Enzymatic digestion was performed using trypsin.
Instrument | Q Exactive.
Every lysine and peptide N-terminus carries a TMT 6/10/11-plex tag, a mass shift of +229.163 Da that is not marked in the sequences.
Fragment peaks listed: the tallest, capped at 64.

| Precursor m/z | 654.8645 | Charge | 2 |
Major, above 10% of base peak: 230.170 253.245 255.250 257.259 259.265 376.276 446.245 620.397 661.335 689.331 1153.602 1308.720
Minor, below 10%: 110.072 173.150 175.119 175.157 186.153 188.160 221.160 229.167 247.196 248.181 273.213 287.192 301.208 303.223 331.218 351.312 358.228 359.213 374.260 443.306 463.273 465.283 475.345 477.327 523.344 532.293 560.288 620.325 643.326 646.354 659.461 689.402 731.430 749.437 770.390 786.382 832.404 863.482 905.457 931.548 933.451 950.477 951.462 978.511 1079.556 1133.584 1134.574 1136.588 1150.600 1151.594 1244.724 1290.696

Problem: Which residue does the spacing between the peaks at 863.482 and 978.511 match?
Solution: Difference 115.029, in line with aspartate (D) (residue mass 115.027).

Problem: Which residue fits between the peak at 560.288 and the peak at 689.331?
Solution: The residue matching the gap of 129.043 is glutamate (E), residue mass 129.043.

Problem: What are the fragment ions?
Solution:
  376.276 y1
  523.344 y2
  620.397 y3
  749.437 y4
  863.482 y5
  978.511 y6
  331.218 b1
  446.245 b2
  560.288 b3
  689.331 b4
  786.382 b5
  933.451 b6
  731.430 y4-H2O
  303.223 a1
  532.293 a3
  661.335 a4
  905.457 a6
  646.354 prec-NH3++
  1308.720 prec
  230.170 whole tag

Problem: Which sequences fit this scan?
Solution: TDNEPFK
Match confidence: near certain

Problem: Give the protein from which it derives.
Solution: Beta-galactosidase (KIW84_057693, A0A9D5AMZ3, Pisum sativum), residues 137 to 143 (other genes whose proteins hold it: 11).

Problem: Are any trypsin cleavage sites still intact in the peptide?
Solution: Zero.

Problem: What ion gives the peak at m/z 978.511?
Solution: mz=978.511; ion=y6; description=the last 6 residues (DNEPFK), charge 1+